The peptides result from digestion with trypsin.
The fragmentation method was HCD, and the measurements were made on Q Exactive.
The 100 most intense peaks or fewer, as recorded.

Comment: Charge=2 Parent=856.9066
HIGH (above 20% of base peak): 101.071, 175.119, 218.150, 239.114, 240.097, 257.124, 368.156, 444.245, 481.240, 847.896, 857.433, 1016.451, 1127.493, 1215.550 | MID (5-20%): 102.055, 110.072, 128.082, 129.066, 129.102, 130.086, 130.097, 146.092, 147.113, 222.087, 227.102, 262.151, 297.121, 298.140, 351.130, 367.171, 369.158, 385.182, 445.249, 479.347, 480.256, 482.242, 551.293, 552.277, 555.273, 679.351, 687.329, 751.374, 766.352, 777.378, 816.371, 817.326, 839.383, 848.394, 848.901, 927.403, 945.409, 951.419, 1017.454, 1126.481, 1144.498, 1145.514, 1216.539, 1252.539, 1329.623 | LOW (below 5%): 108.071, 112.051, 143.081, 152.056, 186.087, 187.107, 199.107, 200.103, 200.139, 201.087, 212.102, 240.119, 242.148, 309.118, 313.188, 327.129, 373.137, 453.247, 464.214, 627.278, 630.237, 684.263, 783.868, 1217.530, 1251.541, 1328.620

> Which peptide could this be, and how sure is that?
QQQLAQAEENEPEAK, 99%

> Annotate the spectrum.
101.071 -> a1 | 102.055 -> E immonium | 129.102 -> y1-H2O | 130.086 -> y1-NH3 | 147.113 -> y1 | 199.107 -> internal-EP-CO | 200.103 -> internal-AQ | 200.139 -> y2-H2O | 201.087 -> internal-AE | 218.150 -> y2 | 227.102 -> internal-EP | 239.114 -> b2-H2O | 240.097 -> b2-NH3 | 240.119 -> b2-H2O+i | 242.148 -> internal-QL | 257.124 -> b2 | 298.140 -> internal-PEA | 313.188 -> internal-QLA | 367.171 -> b3-H2O | 368.156 -> b3-NH3 | 369.158 -> b3-NH3+i | 373.137 -> internal-EEN | 385.182 -> b3 | 444.245 -> y4 | 445.249 -> y4+i | 480.256 -> b4-H2O | 481.240 -> b4-NH3 | 482.242 -> b4-NH3+i | 551.293 -> b5-H2O | 552.277 -> b5-NH3 | 555.273 -> y5-H2O | 679.351 -> b6-H2O | 687.329 -> y6 | 751.374 -> b7-NH3 | 783.868 -> y14-H2O(2+) | 816.371 -> y7 | 847.896 -> parent-H2O(2+) | 848.394 -> parent-H2O(2+)+i | 848.901 -> parent-H2O(2+)+2i | 927.403 -> y8-H2O | 945.409 -> y8 | 1016.451 -> y9 | 1017.454 -> y9+i | 1127.493 -> y10-NH3 | 1215.550 -> y11 | 1252.539 -> b11-NH3 | 1328.620 -> y12 | 1329.623 -> y12+i

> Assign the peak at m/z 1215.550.
m/z 1215.550 = y11; the last 11 residues (AQAEENEPEAK), charge 1+.

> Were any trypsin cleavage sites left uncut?
The peptide contains none.